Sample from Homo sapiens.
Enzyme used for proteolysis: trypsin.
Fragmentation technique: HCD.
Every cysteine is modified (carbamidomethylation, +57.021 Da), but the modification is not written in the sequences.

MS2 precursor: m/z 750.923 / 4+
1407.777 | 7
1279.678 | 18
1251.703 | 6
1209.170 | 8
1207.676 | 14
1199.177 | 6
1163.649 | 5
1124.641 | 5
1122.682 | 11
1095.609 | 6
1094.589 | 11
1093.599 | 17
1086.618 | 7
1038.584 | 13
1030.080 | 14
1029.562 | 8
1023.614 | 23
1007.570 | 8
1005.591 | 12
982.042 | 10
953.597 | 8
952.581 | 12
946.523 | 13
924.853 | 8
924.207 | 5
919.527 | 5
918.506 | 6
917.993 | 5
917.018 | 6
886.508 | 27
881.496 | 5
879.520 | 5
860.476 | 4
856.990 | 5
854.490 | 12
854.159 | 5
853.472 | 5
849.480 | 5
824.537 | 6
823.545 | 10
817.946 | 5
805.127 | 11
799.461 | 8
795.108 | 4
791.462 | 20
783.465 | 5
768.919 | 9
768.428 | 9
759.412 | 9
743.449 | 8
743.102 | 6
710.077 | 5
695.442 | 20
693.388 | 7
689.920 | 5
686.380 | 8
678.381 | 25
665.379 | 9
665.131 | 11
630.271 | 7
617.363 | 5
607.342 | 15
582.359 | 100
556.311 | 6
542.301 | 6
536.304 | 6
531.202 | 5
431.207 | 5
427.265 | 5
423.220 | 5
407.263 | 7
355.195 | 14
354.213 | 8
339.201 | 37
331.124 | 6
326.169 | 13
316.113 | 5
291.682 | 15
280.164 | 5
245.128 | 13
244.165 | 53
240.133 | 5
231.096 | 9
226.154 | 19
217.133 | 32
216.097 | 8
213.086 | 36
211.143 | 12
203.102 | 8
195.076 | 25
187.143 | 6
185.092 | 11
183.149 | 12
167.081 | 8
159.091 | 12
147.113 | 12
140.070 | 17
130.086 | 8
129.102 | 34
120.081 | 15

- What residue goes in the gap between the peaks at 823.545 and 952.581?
  The match is glutamate (E): gap 129.036, residue mass 129.043.

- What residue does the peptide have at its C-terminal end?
  Lysine (K).

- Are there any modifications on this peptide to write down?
  No modifications to list.

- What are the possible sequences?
  - ETLPFWVRLFFWKQVAEKIPLQPK - 0.99

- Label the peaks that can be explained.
  y1: 147.113
y2: 244.165
y5: 582.359
y5++: 291.682
y6: 695.442
y7: 823.545
y8: 952.581
y9: 1023.614
y10: 1122.682
y12++: 689.920
y17+++: 710.077
y18+++: 743.102
y19+++: 805.127
y20+++: 854.159
y21+++: 886.508
y21++++: 665.131
y22+++: 924.207
b2: 231.096
b8: 1029.562
y1-H2O: 129.102
y1-NH3: 130.086
y2-H2O: 226.154
y3-H2O: 354.213
y3-NH3: 355.195
y9-H2O: 1005.591
y11-NH3++: 617.363
b2-H2O: 213.086
b3-H2O: 326.169
b4-H2O: 423.220
a2: 203.102
int(PLQ): 339.201
int(KQVA): 427.265
int(PFW): 431.207
int(PFWVRL): 799.461
imm. F: 120.081
imm. W: 159.091
y21++++ 13C: 665.379
y20+++ 13C: 854.490